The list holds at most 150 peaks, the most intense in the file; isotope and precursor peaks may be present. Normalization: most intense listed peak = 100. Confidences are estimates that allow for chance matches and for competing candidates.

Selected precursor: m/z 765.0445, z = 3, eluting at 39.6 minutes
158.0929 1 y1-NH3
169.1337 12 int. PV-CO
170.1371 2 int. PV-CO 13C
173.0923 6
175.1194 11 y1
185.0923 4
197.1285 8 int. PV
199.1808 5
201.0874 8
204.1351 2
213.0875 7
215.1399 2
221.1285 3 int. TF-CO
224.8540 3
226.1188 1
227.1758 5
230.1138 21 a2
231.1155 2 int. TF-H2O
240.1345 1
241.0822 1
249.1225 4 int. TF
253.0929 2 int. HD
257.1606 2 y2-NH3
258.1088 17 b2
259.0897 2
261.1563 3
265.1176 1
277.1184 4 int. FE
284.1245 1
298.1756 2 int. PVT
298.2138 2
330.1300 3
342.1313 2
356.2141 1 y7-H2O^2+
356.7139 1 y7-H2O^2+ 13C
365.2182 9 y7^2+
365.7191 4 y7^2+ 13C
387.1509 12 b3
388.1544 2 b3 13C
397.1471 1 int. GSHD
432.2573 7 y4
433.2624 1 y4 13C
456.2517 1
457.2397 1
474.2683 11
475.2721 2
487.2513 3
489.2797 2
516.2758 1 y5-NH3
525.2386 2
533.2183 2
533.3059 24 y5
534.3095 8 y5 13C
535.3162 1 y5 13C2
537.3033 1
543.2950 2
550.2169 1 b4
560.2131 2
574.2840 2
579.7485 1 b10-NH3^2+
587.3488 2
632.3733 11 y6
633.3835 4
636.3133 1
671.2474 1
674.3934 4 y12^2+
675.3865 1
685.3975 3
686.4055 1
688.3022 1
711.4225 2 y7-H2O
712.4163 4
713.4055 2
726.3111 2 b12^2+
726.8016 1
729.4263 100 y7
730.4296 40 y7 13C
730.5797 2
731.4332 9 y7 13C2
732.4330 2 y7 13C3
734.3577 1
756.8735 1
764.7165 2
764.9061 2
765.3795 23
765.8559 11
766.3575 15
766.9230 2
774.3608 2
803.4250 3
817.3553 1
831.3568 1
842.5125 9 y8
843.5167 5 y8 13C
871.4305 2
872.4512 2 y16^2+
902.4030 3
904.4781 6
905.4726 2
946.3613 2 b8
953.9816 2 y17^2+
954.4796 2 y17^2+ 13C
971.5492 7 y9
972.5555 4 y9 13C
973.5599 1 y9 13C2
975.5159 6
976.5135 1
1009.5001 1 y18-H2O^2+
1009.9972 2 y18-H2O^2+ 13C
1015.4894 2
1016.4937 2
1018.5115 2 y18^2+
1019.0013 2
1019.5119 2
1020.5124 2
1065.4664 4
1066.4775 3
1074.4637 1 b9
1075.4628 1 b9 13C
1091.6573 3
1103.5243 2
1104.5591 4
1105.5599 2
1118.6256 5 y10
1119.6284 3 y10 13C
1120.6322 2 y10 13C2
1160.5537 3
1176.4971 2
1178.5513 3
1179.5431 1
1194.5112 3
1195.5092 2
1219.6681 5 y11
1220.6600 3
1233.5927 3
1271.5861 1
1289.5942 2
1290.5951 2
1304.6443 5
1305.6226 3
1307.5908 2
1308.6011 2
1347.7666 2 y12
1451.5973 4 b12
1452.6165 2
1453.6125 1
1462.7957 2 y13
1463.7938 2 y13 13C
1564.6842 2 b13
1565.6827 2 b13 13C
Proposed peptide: (+57.02)-AEEYGSHDKTFEIPVTGTVR
How sure: uncertain, 60%
Runners-up: AE(+57.02)EYGSHDKTFEIPVTGTVR - outside chance, 10%; something unlisted - outside chance, 30%

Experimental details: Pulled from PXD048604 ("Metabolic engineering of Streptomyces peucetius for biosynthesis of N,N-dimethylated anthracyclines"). The origin of the sample is Streptomyces peucetius subsp. caesius. Digestion of the proteins employed trypsin. Data were collected with HCD fragmentation on Q Exactive HF.